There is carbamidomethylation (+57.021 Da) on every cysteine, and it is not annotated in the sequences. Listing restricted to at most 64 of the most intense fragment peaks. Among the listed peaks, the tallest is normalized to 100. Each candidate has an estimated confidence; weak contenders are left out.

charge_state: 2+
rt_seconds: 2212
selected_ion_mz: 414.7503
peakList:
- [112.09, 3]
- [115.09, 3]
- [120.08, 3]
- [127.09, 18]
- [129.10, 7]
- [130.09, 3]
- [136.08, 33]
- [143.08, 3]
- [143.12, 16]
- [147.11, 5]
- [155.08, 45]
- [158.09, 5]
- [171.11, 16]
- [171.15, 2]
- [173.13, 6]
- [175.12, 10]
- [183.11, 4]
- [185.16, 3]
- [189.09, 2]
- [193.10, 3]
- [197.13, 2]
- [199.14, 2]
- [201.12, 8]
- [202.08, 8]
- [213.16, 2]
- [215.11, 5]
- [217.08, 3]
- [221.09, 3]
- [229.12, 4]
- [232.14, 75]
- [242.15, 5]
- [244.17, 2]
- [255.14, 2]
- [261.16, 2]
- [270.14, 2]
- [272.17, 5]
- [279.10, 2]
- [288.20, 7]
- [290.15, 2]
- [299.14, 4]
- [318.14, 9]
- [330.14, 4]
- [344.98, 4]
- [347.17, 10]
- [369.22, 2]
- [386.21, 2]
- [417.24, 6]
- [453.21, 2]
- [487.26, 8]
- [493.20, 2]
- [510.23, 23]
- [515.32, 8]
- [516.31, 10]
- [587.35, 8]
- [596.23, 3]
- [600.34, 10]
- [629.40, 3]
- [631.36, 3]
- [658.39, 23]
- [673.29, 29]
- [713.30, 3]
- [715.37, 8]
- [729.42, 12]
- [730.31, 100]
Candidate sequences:
1. VAAAVELR (very strong)
Chemical formula: C36H65N11O11 | Share of listed intensity explained: 19% | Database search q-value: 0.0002 | Protein's organism: Marchantia polymorpha | Order taken from the database: none
Ion assignments: 112.09 [R-NH3 immonium] | 143.12 [a(2)] | 158.09 [y(1)-NH3] | 171.11 [b(2)] | 175.12 [y(1)] | 242.15 [b(3)] | 288.20 [y(2)] | 417.24 [y(3)] | 516.31 [y(4)] | 587.35 [y(5)] | 658.39 [y(6)] | 729.42 [y(7)]
Probable co-eluting peptide: LDITNPR [z=2] - 229.12 [b(2)] | 272.17 [y(2)] | 386.21 [y(3)] | 487.26 [y(4)] | 600.34 [y(5)] | 715.37 [y(6)]

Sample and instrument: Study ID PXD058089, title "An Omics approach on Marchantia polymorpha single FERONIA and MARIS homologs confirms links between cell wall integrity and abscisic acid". Derived from Marchantia polymorpha. Cleaved with trypsin. Instrument used: Q Exactive Plus. Fragmentation used: HCD.